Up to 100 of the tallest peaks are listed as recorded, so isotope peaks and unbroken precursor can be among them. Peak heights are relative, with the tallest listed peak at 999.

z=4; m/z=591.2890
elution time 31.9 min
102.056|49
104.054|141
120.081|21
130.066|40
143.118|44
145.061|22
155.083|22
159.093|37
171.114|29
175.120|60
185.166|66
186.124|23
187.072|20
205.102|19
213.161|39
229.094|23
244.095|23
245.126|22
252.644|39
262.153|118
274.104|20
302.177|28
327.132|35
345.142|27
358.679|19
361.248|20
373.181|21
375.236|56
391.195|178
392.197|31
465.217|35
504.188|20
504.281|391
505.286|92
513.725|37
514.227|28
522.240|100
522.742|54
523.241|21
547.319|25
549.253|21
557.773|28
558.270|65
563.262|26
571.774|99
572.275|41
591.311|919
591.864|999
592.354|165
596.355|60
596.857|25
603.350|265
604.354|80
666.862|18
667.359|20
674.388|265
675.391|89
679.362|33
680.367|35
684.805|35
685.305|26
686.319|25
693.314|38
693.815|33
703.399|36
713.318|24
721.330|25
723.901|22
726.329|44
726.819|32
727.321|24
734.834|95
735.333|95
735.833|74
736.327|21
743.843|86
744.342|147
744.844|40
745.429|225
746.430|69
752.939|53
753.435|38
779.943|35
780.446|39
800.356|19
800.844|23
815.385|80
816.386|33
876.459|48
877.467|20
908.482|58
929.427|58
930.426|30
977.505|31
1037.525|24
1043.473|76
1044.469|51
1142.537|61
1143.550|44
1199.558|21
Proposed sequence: TGRNEWANNVGGETMAAVIESR
ID confidence: 99%
Other candidates: none found
Modified residues: none
Elemental formula: C97H156N32O35S
Calculated monoisotopic mass: 2361.1132 Da
Cleavages seen: 16 of 21
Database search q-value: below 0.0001
Precursor neutral mass: 2361.127 Da
What each peak is: 102.06 E immonium; 104.05 M immonium; 143.12 internal AV-CO; 159.09 W immonium; 171.11 internal AV; 175.12 y1; 185.17 internal VI-CO; 187.07 internal GE; 213.16 internal VI; 229.09 internal NN; 244.10 internal NE; 245.13 y2-NH3; 252.64 y4 2+; 262.15 y2; 302.18 y5 2+; 345.14 internal GGET; 373.18 y3-H2O; 391.20 y3; 392.20 y3 isotope; 465.22 b8 2+; 504.28 y4; 505.29 y4 isotope; 513.73 b9-NH3 2+; 514.23 b9-NH3 2+ isotope; 522.24 b9 2+; 522.74 b9 2+ isotope; 523.24 b9 2+ 2nd isotope; 558.27 b5; 563.26 b10-NH3 2+; 571.77 b10 2+; 572.28 b10 2+ isotope; 603.35 y5; 604.35 y5 isotope; 674.39 y6; 675.39 y6 isotope; 684.81 b13-NH3 2+; 685.31 b13-NH3 2+ isotope; 693.31 b13 2+; 693.82 b13 2+ isotope; 726.33 b6-H2O; 734.83 b14-H2O 2+; 735.33 b14-H2O 2+ isotope; 735.83 b14-H2O 2+ 2nd isotope; 743.84 b14 2+; 744.34 b6; 745.43 y7; 746.43 y7 isotope; 800.36 b15-H2O 2+; 800.84 b15-NH3 2+; 815.39 b7; 816.39 b7 isotope; 876.46 y8; 877.47 y8 isotope; 929.43 b8; 930.43 b8 isotope; 977.51 y9; 1043.47 b9; 1044.47 b9 isotope; 1142.54 b10; 1143.55 b10 isotope; 1199.56 b11

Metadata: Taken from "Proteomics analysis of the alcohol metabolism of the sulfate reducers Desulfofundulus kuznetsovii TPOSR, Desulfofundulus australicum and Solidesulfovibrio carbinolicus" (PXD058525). Experimental condition: material: cells; genotype: wild type; treatment: electron donor: methanol; dose: 20 mM; medium: sulfate basal medium with cobalt and vitamin B12; time: mid-exponential phase. The peptides come from proteins digested with trypsin. Fragmentation was carried out by HCD, with Orbitrap Exploris 480 as the instrument.